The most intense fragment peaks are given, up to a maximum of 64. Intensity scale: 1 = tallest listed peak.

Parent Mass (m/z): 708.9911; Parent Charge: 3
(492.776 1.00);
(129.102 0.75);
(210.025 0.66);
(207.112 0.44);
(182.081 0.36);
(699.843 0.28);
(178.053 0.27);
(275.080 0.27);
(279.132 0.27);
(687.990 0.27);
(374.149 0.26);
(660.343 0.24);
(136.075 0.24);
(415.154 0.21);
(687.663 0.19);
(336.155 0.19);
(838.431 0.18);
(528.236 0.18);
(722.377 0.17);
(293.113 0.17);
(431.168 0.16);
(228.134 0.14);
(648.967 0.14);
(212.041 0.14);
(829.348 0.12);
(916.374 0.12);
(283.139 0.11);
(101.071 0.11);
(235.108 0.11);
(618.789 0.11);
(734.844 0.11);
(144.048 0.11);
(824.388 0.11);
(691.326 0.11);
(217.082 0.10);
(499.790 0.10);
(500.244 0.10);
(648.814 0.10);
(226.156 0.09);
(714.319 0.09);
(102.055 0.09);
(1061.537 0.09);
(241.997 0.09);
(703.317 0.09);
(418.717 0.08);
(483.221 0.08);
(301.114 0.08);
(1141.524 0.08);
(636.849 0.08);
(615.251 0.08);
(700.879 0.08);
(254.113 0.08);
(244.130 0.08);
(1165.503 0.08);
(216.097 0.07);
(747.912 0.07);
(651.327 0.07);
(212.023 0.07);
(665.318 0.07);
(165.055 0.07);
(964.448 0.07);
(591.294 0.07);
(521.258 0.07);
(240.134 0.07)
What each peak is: [(182.08, "y1 +Y"), (648.81, "y11(2+)"), (824.39, "y14(2+) +HVD"), (235.11, "b2 +SF"), (615.25, "b5 +ENH"), (714.32, "b6 +V"), (829.35, "b7 +D"), (916.37, "b8 +S"), (1141.52, "b10 +PK"), (734.84, "b13(2+) +QQA"), (293.11, "y2-H2O"), (207.11, "a2"), (336.16, "a3"), (687.66, "prec-CH4SO(3+)"), (703.32, "prec-NH3(3+)"), (101.07, "immonium Q"), (102.06, "immonium E"), (136.08, "immonium Y")]
What it could be:
  SFENHVDSPKQQAKM[Oxidation]AEY | very strong
Modifications: oxidation on M15
Monoisotopic mass: 2123.9582 Da
Explained intensity: 26%
Cleavages seen: 9 of 17
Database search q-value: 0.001
Source protein: 1-phosphatidylinositol 4,5-bisphosphate phosphodiesterase beta-1 (PLCB1, Q9NQ66)
Taxon: Homo sapiens
Neutral mass: 2123.951 Da

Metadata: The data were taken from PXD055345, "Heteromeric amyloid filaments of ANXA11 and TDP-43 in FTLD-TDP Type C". The sample was obtained from Homo sapiens. Sarkosyl-insoluble filaments, HFIP disassembly, urea, reduction/alkylation, chymotrypsin digestion, STAGE-tip fractionation (5-60% MeCN), nanoLC C18, Q Exactive Plus, DDA top15. Sample details: material: prefrontal cortex, sarkosyl-insoluble filament extract; clinical group: FTLD-TDP type C; extract: sarkosyl-insoluble, chymotrypsin digest; fraction: 1. Digestion of the proteins employed chymotrypsin. Instrument: Q Exactive Plus; fragmentation: HCD.